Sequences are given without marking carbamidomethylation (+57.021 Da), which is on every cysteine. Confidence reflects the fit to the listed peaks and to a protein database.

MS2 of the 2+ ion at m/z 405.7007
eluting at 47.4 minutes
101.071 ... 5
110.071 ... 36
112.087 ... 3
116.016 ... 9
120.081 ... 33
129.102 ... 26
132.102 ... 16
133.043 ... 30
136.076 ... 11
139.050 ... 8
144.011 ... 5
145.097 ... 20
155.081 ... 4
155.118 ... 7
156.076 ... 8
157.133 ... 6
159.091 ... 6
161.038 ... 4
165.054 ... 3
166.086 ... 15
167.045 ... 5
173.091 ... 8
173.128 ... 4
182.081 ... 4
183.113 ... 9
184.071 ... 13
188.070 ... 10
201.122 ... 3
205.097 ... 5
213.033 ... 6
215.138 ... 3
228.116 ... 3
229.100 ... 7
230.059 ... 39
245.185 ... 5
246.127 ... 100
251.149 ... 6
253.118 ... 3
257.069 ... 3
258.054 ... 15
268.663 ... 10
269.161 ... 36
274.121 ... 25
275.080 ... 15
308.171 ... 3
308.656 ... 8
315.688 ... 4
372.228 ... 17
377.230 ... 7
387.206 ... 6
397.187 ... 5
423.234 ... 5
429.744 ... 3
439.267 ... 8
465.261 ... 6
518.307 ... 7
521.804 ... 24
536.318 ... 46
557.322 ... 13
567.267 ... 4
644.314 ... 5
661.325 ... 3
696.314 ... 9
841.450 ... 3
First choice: CNPGIHL [0.99]
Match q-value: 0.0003
Source protein: Zinc finger CCCH-type antiviral protein 1 (ZC3HAV1, Q7Z2W4)
Protein positions: 560-566
Protein's organism: Homo sapiens
Neutral mass: 809.387 Da
Stretches of unproven order: C1-N2, G4-I5
Peaks accounted for: y5 at 536.32, y2 at 269.16, imm(H) at 110.07, a1 at 133.04, y1 at 132.10, b2 at 275.08, b2-NH3 at 258.05, y5++ at 268.66, y4 at 439.27, y2-H2O at 251.15, precursor-NH3++ at 397.19, GIH internal at 308.17, b2-H2O at 257.07

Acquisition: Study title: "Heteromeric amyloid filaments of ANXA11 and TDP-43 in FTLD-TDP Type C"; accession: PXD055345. In terms of species, the sample is from Homo sapiens. Experimental condition: material: prefrontal cortex, sarkosyl-insoluble filament extract; clinical group: FTLD-TDP type C; extract: sarkosyl-insoluble, chymotrypsin digest; fraction: 2. The peptides come from proteins digested with chymotrypsin. Fragmentation by HCD; spectra measured on Q Exactive Plus.